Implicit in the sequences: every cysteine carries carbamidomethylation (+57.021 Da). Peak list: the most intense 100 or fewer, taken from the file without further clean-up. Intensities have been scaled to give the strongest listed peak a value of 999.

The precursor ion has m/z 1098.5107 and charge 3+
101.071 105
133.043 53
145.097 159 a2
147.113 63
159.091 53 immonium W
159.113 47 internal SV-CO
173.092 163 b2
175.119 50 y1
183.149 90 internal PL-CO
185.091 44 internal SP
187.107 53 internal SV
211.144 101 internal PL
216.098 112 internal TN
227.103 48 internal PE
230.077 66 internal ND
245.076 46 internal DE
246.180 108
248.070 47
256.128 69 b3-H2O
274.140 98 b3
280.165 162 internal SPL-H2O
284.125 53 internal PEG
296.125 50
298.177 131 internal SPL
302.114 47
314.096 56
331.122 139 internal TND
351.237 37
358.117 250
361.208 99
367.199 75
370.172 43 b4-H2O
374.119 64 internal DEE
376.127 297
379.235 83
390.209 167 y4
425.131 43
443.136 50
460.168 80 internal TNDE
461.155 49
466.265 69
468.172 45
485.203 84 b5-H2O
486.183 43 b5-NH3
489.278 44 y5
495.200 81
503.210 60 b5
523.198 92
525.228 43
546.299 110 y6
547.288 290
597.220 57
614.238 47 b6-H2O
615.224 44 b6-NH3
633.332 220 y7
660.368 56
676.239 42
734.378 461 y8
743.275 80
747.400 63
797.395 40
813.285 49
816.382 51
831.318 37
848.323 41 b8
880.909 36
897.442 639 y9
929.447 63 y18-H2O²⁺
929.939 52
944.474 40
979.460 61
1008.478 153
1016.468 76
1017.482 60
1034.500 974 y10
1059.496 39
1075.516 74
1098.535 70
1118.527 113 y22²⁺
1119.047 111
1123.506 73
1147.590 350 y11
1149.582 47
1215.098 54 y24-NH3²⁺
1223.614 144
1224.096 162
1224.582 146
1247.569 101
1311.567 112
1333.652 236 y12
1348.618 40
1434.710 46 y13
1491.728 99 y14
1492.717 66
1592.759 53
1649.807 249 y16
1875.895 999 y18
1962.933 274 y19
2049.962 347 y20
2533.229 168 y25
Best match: TATNDEESPLSVSSPEGTGTWLHYTSGVGTGR [99%]
Modifications: none; Chemical formula: C139H213N39O54; Explained intensity: 64%; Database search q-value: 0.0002

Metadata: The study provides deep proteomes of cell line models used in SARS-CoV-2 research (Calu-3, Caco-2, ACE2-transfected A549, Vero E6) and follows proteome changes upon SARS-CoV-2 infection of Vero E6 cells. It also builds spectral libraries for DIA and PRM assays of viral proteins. The sample: material: cells. The proteins underwent trypsin digestion. Source instrument: Orbitrap Fusion Lumos.